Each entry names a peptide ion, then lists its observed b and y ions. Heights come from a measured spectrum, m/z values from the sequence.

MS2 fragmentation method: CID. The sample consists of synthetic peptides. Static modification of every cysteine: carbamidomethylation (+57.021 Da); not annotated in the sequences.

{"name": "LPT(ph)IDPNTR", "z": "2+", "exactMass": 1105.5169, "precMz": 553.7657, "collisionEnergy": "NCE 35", "ions": [[175.119, 30, "y1+"], [211.144, 80, "b2+"], [244.135, 20, "y4++"], [276.167, 20, "y2+"], [301.648, 10, "y5++"], [358.190, 10, "y6++"], [390.210, 10, "y3+"], [392.158, 130, "b3+"], [448.697, 160, "y7++"], [487.262, 999, "y4+"], [497.224, 799, "y8++"], [505.242, 390, "b4+"], [602.289, 390, "y5+"], [620.269, 480, "b5+"], [715.373, 170, "y6+"], [717.322, 20, "b6+"], [831.365, 10, "b7+"], [896.387, 90, "y7+"], [993.440, 10, "y8+"]]}

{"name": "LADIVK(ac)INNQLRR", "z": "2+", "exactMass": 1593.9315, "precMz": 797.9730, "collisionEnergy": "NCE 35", "ions": [[300.155, 80, "b3+"], [398.252, 10, "b7++"], [413.239, 30, "b4+"], [444.304, 30, "y3+"], [512.308, 40, "b5+"], [542.323, 30, "y8++"], [572.363, 10, "y4+"], [591.857, 20, "y9++"], [648.399, 999, "y10++"], [682.413, 50, "b6+"], [686.406, 20, "y5+"], [705.912, 100, "y11++"], [741.431, 30, "y12++"], [909.540, 20, "b8+"], [913.533, 20, "y7+"], [1023.583, 40, "b9+"], [1083.638, 20, "y8+"], [1151.642, 40, "b10+"], [1420.827, 140, "b12+"]]}

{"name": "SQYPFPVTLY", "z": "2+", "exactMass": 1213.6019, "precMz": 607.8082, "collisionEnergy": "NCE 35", "ions": [[182.081, 60, "y1+"], [216.098, 70, "b2+"], [295.165, 60, "y2+"], [379.161, 200, "b3+"], [396.213, 280, "y3+"], [476.214, 40, "b4+"], [495.281, 100, "y4+"], [592.334, 999, "y5+"], [623.282, 579, "b5+"], [720.335, 30, "b6+"], [739.403, 50, "y6+"], [819.404, 559, "b7+"], [836.455, 240, "y7+"], [920.451, 140, "b8+"], [999.519, 30, "y8+"], [1033.535, 250, "b9+"]]}

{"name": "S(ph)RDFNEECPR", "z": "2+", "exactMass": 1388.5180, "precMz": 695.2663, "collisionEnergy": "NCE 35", "ions": [[272.172, 150, "y2+"], [324.107, 80, "b2+"], [402.669, 40, "y6++"], [415.147, 40, "b6++"], [432.202, 559, "y3+"], [439.134, 150, "b3+"], [476.203, 20, "y7++"], [559.684, 40, "b8++"], [561.245, 509, "y4+"], [586.202, 40, "b4+"], [611.767, 999, "y9++"], [804.331, 40, "y6+"], [829.288, 190, "b6+"], [951.399, 490, "y7+"], [958.330, 190, "b7+"], [1066.426, 210, "y8+"], [1118.361, 130, "b8+"]]}

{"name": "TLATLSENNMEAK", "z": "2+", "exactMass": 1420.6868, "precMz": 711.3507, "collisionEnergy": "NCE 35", "ions": [[215.139, 40, "b2+"], [218.150, 30, "y2+"], [286.176, 60, "b3+"], [347.193, 60, "y3+"], [387.224, 60, "b4+"], [478.233, 60, "y4+"], [500.308, 110, "b5+"], [518.242, 30, "y9++"], [568.766, 30, "y10++"], [587.340, 30, "b6+"], [592.276, 60, "y5+"], [604.285, 260, "y11++"], [660.827, 20, "y12++"], [706.319, 20, "y6+"], [830.425, 20, "b8+"], [835.361, 270, "y7+"], [922.393, 999, "y8+"], [944.468, 30, "b9+"], [1035.478, 240, "y9+"], [1075.509, 60, "b10+"], [1136.525, 210, "y10+"], [1204.551, 80, "b11+"], [1207.562, 210, "y11+"], [1275.589, 40, "b12+"]]}

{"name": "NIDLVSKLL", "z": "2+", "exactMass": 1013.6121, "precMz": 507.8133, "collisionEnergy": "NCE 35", "ions": [[228.134, 280, "b2+"], [245.186, 270, "y2+"], [343.161, 100, "b3+"], [373.281, 100, "y3+"], [385.724, 260, "b7++"], [394.250, 20, "y7++"], [442.266, 559, "b8++"], [450.792, 50, "y8++"], [456.245, 190, "b4+"], [460.313, 220, "y4+"], [555.314, 200, "b5+"], [559.381, 250, "y5+"], [642.346, 90, "b6+"], [672.465, 110, "y6+"], [770.441, 749, "b7+"], [787.492, 769, "y7+"], [883.525, 999, "b8+"]]}

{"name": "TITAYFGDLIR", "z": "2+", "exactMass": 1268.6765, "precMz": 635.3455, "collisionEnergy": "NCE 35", "ions": [[215.139, 190, "b2+"], [287.171, 10, "y5++"], [288.203, 90, "y2+"], [316.187, 100, "b3+"], [360.706, 40, "y6++"], [387.224, 100, "b4+"], [401.287, 70, "y3+"], [442.237, 60, "y7++"], [477.756, 30, "y8++"], [516.314, 150, "y4+"], [528.280, 490, "y9++"], [550.287, 220, "b5+"], [573.336, 569, "y5+"], [584.822, 50, "y10++"], [697.356, 150, "b6+"], [720.404, 619, "y6+"], [754.377, 70, "b7+"], [869.404, 30, "b8+"], [883.467, 579, "y7+"], [954.504, 210, "y8+"], [982.488, 70, "b9+"], [1055.552, 999, "y9+"], [1095.572, 80, "b10+"]]}

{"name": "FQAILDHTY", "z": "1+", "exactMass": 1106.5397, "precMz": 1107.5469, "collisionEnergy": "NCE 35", "ions": [[347.171, 30, "b3+"], [420.188, 140, "y3+"], [460.255, 50, "b4+"], [535.215, 120, "y4+"], [573.340, 30, "b5+"], [648.299, 180, "y5+"], [688.366, 80, "b6+"], [761.383, 110, "y6+"], [825.425, 639, "b7+"], [832.420, 190, "y7+"], [926.473, 999, "b8+"]]}

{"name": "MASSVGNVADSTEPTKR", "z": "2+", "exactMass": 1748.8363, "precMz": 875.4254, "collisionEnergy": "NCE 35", "ions": [[290.117, 10, "b3+"], [377.149, 20, "b4+"], [404.262, 10, "y3+"], [476.217, 30, "b5+"], [501.314, 529, "y4+"], [502.754, 90, "y9++"], [552.288, 20, "y10++"], [609.310, 20, "y11++"], [630.357, 160, "y5+"], [637.820, 180, "y12++"], [647.282, 20, "b7+"], [687.355, 140, "y13++"], [730.871, 160, "y14++"], [731.405, 210, "y6+"], [746.350, 110, "b8+"], [774.387, 549, "y15++"], [809.905, 90, "y16++"], [817.387, 40, "b9+"], [818.437, 969, "y7+"], [932.414, 200, "b10+"], [933.464, 460, "y8+"], [1004.501, 999, "y9+"], [1019.446, 10, "b11+"], [1103.569, 250, "y10+"], [1217.612, 170, "y11+"], [1249.536, 80, "b13+"], [1274.634, 819, "y12+"], [1373.702, 90, "y13+"], [1460.734, 30, "y14+"], [1547.766, 40, "y15+"], [1575.732, 40, "b16+"]]}